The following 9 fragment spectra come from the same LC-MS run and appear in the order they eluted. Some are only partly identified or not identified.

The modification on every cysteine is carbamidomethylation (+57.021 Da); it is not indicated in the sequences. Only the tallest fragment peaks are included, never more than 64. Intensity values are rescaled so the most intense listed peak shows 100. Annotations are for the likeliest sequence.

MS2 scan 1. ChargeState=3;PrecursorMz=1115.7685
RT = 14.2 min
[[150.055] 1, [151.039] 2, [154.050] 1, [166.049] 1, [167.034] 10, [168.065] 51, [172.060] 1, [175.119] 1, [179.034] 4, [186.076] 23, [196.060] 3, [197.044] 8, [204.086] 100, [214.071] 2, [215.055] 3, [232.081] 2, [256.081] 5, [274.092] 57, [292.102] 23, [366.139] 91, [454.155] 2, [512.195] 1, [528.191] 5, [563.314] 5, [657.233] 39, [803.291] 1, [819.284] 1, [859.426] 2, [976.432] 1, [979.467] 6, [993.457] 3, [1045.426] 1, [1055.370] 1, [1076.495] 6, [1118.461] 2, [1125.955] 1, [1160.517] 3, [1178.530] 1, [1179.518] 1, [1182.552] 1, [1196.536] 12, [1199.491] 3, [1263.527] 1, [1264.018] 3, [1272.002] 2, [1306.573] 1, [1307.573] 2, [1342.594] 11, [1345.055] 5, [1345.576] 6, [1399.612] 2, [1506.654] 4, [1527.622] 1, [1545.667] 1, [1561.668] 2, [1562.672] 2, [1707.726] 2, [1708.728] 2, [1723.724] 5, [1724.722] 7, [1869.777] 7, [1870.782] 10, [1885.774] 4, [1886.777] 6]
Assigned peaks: y1 175.119, y5 563.314, ox HexNAc-2H2O 168.065, ox HexNAc-H2O 186.076, ox HexNAc 204.086, ox NeuAc-H2O 274.092, ox NeuAc 292.102, ox HexHexNAc 366.139, ox HexHexNAcFuc 512.195, ox Hex2HexNAc 528.191, ox HexHexNAcNeuAc 657.233, Y0 993.457, Y1 1196.536, Y1+Fuc 1342.594, Y2 1399.612, Y2+Fuc 1545.667, Y3 1561.668, Y4 1723.724, Y5 1885.774, Y3 M+1 1562.672, Y4 M+1 1724.722, Y5 M+1 1886.777
Plausible peptides: {"N[Glycan:HexNAc4Hex5Fuc1NeuAc2]NSDISSTR picked at isotope +1": "90%"}
Monoisotopic mass: 3343.2827 Da | Bond coverage: 2 of 8 | Measured neutral mass: 3344.284 Da (M+1 peak)

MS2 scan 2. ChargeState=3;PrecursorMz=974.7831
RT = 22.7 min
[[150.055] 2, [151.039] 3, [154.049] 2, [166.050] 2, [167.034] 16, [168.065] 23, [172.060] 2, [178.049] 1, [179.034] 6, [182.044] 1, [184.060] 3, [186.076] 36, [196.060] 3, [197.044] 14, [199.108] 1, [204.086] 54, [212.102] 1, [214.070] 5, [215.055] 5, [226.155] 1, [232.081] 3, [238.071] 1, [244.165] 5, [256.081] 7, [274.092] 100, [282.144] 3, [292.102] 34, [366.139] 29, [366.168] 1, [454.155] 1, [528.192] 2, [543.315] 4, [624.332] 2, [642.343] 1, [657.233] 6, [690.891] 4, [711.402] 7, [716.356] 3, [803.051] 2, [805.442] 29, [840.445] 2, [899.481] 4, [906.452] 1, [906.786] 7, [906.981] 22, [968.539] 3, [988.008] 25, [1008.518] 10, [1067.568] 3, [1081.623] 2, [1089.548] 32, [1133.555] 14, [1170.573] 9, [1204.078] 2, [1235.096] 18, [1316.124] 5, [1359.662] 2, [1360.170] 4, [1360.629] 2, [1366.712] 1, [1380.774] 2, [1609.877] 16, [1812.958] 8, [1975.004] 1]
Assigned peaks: y2 244.165, y5 543.315, y7 711.402, y8 840.445, y9 968.539, y10 1081.623, y13 1380.774, y13++ 690.891, b7 642.343, b9 899.481, b11 1067.568, b14 1366.712, y2-H2O 226.155, b3-H2O 212.102, b7-H2O 624.332, ox HexNAc-2H2O 168.065, ox HexNAc-H2O 186.076, ox HexNAc 204.086, ox NeuAc-H2O 274.092, ox NeuAc 292.102, ox HexHexNAc 366.139, ox Hex2HexNAc 528.192, ox HexHexNAcNeuAc 657.233, Y0++ 805.442, Y1++ 906.981, Y0 1609.877, Y1 1812.958, internal PT 199.108
Plausible peptides: {"GTAPTTLKEPAPTTPK and O-linked sugar of composition HexNAc2Hex2NeuAc2 (+1312.455 Da), position not fixed by the fragments": "90%"}
Measured neutral mass: 2921.327 Da

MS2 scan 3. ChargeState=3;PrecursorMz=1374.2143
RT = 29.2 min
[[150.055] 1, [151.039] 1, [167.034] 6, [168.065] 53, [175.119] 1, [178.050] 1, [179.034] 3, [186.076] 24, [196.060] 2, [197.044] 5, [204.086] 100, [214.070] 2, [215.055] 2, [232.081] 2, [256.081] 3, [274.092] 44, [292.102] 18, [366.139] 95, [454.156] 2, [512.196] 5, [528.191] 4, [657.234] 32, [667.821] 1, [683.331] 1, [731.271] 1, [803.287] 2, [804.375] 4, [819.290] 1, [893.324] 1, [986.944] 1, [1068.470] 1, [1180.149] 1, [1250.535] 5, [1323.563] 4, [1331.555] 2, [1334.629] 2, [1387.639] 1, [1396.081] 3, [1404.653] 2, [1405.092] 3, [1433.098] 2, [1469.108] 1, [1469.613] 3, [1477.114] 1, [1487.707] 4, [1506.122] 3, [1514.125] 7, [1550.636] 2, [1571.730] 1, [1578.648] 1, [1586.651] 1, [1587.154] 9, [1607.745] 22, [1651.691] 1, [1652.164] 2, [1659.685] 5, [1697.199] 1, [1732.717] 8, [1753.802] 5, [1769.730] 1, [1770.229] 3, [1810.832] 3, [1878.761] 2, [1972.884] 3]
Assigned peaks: no ion series assigned
Plausible peptides: no peptide assigned
Measured neutral mass: 4119.621 Da

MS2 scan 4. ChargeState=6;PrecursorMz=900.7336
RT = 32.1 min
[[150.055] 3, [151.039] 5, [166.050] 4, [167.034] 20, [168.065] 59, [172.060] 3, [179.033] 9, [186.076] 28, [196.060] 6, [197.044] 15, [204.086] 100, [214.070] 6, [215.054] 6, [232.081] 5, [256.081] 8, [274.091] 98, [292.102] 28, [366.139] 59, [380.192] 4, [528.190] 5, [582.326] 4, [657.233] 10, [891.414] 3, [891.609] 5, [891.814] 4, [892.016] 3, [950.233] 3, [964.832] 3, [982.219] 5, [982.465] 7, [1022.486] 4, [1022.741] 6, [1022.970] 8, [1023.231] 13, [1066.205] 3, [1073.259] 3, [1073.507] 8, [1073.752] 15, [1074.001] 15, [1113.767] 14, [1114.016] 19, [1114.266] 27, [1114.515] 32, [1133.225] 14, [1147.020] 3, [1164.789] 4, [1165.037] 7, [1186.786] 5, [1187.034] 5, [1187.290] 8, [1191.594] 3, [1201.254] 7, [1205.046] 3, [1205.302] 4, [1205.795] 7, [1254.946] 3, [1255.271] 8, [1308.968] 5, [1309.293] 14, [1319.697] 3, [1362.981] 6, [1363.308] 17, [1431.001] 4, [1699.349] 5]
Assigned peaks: no ion series assigned
Plausible peptides: no reliable match
Measured neutral mass: 5398.358 Da

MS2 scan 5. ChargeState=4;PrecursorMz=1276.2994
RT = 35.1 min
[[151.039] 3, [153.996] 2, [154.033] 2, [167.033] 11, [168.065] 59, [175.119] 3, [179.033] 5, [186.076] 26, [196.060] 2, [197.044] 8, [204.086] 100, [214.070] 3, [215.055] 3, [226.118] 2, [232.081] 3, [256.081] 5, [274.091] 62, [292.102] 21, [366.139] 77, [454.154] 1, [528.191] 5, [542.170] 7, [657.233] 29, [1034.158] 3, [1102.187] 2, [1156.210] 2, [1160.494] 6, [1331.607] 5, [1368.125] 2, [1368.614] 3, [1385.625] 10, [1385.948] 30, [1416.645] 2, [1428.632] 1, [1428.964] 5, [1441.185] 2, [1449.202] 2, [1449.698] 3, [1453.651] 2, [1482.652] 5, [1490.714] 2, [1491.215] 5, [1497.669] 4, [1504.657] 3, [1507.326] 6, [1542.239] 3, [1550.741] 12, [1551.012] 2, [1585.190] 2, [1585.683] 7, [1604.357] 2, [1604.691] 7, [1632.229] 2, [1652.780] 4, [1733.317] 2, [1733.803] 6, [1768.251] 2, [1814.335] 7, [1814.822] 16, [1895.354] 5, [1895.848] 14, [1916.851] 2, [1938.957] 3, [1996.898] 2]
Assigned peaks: no ion series assigned
Plausible peptides: not identified
Measured neutral mass: 5101.168 Da

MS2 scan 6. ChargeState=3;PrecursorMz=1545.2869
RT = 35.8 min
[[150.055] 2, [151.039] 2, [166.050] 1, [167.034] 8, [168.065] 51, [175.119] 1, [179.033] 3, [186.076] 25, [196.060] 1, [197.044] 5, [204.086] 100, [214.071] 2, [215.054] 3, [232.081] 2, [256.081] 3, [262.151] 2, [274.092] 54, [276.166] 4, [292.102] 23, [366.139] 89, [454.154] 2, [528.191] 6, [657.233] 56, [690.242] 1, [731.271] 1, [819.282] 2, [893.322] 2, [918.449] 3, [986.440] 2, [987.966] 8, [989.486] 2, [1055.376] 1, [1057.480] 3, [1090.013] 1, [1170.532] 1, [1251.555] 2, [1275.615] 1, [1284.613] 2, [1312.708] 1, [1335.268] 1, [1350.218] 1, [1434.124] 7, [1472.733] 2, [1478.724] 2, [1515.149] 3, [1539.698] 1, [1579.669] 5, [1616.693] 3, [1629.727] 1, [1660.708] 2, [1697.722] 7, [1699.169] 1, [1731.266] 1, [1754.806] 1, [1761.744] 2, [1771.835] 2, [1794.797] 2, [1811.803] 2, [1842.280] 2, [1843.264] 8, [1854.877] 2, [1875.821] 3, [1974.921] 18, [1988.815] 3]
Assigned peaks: y1 175.119, y2 276.166, b8 986.440, b9 1057.480, ox HexNAc-2H2O 168.065, ox HexNAc-H2O 186.076, ox HexNAc 204.086, ox NeuAc-H2O 274.092, ox NeuAc 292.102, ox HexHexNAc 366.139, ox Hex2HexNAc 528.191, ox HexHexNAcNeuAc 657.233, Y1++ 987.966, Y3++ 1170.532, Y4++ 1251.555, Y0 1771.835, Y1 1974.921
Plausible peptides: {"VCQDCPLLAPLN[Glycan:HexNAc5Hex6NeuAc3]DTR picked at isotope +1": "90%"}
Monoisotopic mass: 4631.8394 Da | Bond coverage: 4 of 14 | Measured neutral mass: 4632.839 Da (M+1 peak)

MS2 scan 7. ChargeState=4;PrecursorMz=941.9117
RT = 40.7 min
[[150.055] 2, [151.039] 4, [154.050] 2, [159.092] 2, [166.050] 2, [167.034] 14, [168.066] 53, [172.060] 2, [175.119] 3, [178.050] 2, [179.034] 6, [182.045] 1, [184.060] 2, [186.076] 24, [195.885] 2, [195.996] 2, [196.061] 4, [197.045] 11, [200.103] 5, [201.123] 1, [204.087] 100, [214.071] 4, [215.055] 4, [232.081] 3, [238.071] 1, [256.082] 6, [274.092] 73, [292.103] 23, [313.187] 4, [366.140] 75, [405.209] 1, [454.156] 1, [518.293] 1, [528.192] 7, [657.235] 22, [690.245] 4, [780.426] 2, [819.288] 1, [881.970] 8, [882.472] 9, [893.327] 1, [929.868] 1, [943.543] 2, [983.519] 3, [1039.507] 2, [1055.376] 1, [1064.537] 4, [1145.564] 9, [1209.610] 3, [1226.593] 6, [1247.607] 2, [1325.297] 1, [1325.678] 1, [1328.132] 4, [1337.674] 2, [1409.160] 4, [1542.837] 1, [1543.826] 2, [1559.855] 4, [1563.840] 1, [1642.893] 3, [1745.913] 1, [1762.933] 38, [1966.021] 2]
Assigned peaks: y1 175.119, y3 405.209, y4 518.293, b2 200.103, b3 313.187, ox HexNAc-2H2O 168.066, ox HexNAc-H2O 186.076, ox HexNAc 204.087, ox NeuAc-H2O 274.092, ox NeuAc 292.103, ox HexHexNAc 366.140, ox Hex2HexNAc 528.192, ox HexHexNAcNeuAc 657.235, Y0++ 780.426, Y1++ 881.970, Y2++ 983.519, Y3++ 1064.537, Y4++ 1145.564, Y5++ 1226.593, Y0 1559.855, Y1 1762.933, Y2 1966.021, Y1++ M+1 882.472
Plausible peptides: {"AQLLQGLGFN[Glycan:HexNAc4Hex5NeuAc2]LTER": "90%"}
Monoisotopic mass: 3763.6192 Da | Error: -0.4 ppm | Bond coverage: 5 of 13 | Measured neutral mass: 3763.618 Da

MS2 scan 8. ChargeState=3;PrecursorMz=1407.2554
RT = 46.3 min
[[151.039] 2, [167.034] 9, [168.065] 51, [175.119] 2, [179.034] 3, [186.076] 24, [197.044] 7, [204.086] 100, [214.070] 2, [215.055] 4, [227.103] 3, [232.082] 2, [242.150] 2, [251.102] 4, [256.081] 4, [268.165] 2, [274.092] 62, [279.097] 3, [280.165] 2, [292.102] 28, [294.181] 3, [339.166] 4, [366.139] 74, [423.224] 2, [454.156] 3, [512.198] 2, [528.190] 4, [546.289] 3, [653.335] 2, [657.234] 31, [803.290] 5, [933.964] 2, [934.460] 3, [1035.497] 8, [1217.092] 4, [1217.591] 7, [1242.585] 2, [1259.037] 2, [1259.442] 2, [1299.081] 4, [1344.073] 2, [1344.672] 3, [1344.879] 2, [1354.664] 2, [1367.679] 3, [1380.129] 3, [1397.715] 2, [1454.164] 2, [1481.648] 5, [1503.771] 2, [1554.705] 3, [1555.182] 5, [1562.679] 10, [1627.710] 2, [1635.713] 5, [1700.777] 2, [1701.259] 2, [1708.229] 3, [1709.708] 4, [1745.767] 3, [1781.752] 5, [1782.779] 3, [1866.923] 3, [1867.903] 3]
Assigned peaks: y2 294.181, y5 653.335, b3 242.150, ox HexNAc-2H2O 168.065, ox HexNAc-H2O 186.076, ox HexNAc 204.086, ox NeuAc-H2O 274.092, ox NeuAc 292.102, ox HexHexNAc 366.139, ox HexHexNAcFuc 512.198, ox Hex2HexNAc 528.190, ox HexHexNAcNeuAc 657.234, Y0++ 933.964, Y1++ 1035.497, Y4++ 1299.081, Y5++ 1380.129, Y0 1866.923, Y0++ M+1 934.460
Plausible peptides: {"LGACN[Glycan:HexNAc4Hex5Fuc1NeuAc2]DTLQQLMEVFK picked at isotope +2": "90%"}
Monoisotopic mass: 4216.7319 Da | Bond coverage: 3 of 15 | Measured neutral mass: 4218.744 Da (M+2 peak)

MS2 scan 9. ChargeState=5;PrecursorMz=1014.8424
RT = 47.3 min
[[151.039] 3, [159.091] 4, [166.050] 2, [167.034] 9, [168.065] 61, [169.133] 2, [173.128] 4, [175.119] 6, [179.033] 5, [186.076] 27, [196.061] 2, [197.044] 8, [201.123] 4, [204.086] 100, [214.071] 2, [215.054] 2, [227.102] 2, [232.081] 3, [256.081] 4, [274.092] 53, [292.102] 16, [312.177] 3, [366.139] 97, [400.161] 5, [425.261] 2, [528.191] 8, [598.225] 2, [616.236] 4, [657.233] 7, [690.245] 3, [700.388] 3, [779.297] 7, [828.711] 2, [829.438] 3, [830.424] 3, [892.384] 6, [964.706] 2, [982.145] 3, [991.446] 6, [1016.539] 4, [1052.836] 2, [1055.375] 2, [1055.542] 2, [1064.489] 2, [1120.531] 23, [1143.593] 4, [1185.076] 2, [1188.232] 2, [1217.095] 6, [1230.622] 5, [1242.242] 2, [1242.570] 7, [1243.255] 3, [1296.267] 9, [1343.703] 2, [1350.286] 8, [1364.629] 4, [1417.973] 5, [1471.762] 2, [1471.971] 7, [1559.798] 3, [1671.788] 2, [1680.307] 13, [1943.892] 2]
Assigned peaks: y1 175.119, y2 312.177, y3 425.261, y5 700.388, y6 829.438, y9 1143.593, y10 1230.622, y11 1343.703, y12 1471.762, y14++ 830.424, b3 400.161, b5 616.236, b6 779.297, b7 892.384, b8 991.446, b5-H2O 598.225, ox HexNAc-2H2O 168.065, ox HexNAc-H2O 186.076, ox HexNAc 204.086, ox NeuAc-H2O 274.092, ox NeuAc 292.102, ox HexHexNAc 366.139, ox Hex2HexNAc 528.191, ox HexHexNAcNeuAc 657.233, Y0+++ 1052.836, Y1+++ 1120.531, Y2+++ 1188.232, Y3+++ 1242.242, Y4+++ 1296.267, Y5+++ 1350.286, Y4++ 1943.892, internal LS-CO 173.128, internal LS 201.123, Y3+++ M+1 1242.570
Plausible peptides: {"DFHSEYIVSASN[Glycan:HexNAc4Hex5NeuAc1]FTSQLSSQVEQFLHR": "90%"}
Monoisotopic mass: 5069.1719 Da | Error: +0.7 ppm | Bond coverage: 15 of 26 | Measured neutral mass: 5069.176 Da

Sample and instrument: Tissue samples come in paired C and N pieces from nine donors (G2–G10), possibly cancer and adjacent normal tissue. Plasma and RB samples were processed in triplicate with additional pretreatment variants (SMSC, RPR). Digested with trypsin. Fragmented using HCD.